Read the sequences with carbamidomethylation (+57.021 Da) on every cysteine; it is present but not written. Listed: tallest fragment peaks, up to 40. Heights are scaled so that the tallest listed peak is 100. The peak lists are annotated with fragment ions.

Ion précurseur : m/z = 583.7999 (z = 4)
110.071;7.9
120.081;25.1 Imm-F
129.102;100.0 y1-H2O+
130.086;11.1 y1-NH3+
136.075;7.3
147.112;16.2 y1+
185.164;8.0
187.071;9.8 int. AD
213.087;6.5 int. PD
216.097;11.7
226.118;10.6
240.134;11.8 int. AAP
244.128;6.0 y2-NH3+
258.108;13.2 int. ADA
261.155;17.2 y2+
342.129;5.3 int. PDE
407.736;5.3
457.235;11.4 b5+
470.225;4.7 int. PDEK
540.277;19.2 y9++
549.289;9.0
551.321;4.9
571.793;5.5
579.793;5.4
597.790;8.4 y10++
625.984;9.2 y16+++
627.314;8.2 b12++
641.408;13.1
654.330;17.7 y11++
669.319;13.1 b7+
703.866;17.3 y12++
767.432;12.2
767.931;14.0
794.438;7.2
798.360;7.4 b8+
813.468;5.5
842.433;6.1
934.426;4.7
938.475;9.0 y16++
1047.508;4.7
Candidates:
* KADAAPDEKVLDSGFREIENK, fairly confident
Formula: C100H162N28O36
Calculated mass: 2331.1707 Da
Explained intensity: 71%
Protein match: Polymeric immunoglobulin receptor (PIGR, P01833)
Species: Homo sapiens
Precursor neutral mass: 2331.170 Da
Stretches of unproven order: K1-A5, P6-D7, S13-E19

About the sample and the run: The sample was sourced from Homo sapiens. Recorded for this sample: material: urine; clinical group: healthy; extract: protein fraction (ultrafiltration retentate, digested); fraction: fraction 7-9; method: LC-MS/MS, Q Exactive. Fragmentation | HCD.